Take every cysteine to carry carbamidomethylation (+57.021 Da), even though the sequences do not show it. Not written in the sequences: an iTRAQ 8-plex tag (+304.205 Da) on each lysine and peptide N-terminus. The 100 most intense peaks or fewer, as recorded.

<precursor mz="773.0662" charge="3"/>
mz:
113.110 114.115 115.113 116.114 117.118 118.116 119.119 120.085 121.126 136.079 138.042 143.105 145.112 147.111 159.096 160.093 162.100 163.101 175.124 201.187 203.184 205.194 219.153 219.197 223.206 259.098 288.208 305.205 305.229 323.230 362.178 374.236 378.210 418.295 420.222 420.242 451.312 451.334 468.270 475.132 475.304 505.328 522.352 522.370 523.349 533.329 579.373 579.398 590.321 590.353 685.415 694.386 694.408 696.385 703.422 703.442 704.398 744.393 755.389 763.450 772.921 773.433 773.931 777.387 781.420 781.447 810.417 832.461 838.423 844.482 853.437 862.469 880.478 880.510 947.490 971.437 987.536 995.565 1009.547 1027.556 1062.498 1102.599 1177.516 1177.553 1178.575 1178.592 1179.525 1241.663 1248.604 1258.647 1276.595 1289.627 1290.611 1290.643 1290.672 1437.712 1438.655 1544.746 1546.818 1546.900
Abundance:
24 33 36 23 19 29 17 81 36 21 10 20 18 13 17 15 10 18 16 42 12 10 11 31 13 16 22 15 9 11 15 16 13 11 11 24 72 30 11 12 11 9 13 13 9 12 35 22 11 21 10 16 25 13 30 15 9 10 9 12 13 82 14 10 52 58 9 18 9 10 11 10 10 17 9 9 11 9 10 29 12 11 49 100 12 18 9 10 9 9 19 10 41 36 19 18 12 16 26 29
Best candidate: DLGIEDDDIFVSDGAK
Probability: 0.99
Mods: only the fixed ones | Formula: C87[13C]14H161N23[15N]2O36 | Precursor mass error: -7.7 ppm | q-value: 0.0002 | Residues whose order the peaks leave open: none
Peaks accounted for: 451.31 (y1), 522.35 (y2), 579.37 (y3), 694.41 (y4), 781.45 (y5), 880.51 (y6), 1027.56 (y7), 420.24 (b1), 533.33 (b2), 590.35 (b3), 703.42 (b4), 832.46 (b5), 947.49 (b6), 1177.55 (b8), 1290.64 (b9), 1437.71 (b10), 1009.55 (y7-H2O), 685.42 (b4-H2O), 505.33 (a2), 475.13 (int. EDDD), 113.11 (reporter), 114.12 (reporter), 115.11 (reporter), 116.11 (reporter), 117.12 (reporter), 118.12 (reporter), 119.12 (reporter)

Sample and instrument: Sampled organism(s): Arachis hypogaea. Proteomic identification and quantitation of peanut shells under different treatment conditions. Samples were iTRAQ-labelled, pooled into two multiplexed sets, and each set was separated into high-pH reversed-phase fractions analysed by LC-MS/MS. Cleaved with trypsin. The mass spectrometer used for acquisition was TripleTOF 5600.